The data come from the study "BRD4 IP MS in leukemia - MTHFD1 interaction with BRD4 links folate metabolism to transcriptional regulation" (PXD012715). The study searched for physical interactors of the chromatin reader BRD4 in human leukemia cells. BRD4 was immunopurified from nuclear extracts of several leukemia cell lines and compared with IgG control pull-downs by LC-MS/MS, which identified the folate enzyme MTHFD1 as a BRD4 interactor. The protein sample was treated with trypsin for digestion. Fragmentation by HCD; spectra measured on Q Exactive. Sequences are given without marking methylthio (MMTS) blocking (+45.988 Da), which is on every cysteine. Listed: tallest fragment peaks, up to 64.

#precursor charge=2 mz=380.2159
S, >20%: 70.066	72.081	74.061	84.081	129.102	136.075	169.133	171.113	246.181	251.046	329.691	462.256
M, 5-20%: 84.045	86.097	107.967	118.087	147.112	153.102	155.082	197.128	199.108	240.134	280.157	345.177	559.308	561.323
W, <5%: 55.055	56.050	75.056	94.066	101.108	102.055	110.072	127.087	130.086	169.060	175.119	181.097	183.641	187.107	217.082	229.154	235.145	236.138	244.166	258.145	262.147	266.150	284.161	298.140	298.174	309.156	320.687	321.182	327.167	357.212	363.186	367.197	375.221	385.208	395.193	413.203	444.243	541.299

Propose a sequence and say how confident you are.
#1 TPVSEKV: near certain, 99%

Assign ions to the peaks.
70.066 imm P | 72.081 imm V | 74.061 a1 | 84.045 imm E-H2O | 84.081 imm K-NH3 | 101.108 imm K | 102.055 imm E | 118.087 y1 | 169.133 int(PV-CO) | 171.113 a2 | 181.097 b2-H2O | 187.107 int(VS) | 197.128 int(PV) | 199.108 b2 | 217.082 int(SE) | 229.154 y2-NH3 | 240.134 int(EK-H2O) | 246.181 y2 | 258.145 int(EK) | 266.150 int(PVS-H2O) | 284.161 int(PVS) | 298.174 b3 | 320.687 y6-H2O^2 | 321.182 y6-NH3^2 | 327.167 int(SEK-H2O) | 329.691 y6^2 | 345.177 int(SEK) | 357.212 y3-H2O | 367.197 b4-H2O | 375.221 y3 | 385.208 b4 | 413.203 int(PVSE) | 444.243 y4-H2O | 462.256 y4 | 541.299 int(PVSEK) | 561.323 y5

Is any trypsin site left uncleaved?
1 (after K6).

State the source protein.
Albumin (ALB, P02769, Bos taurus), residues 490 to 496.

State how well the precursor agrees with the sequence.
Computed m/z 380.2160, giving -0.2 ppm error.

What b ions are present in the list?
b2, b3 and b4.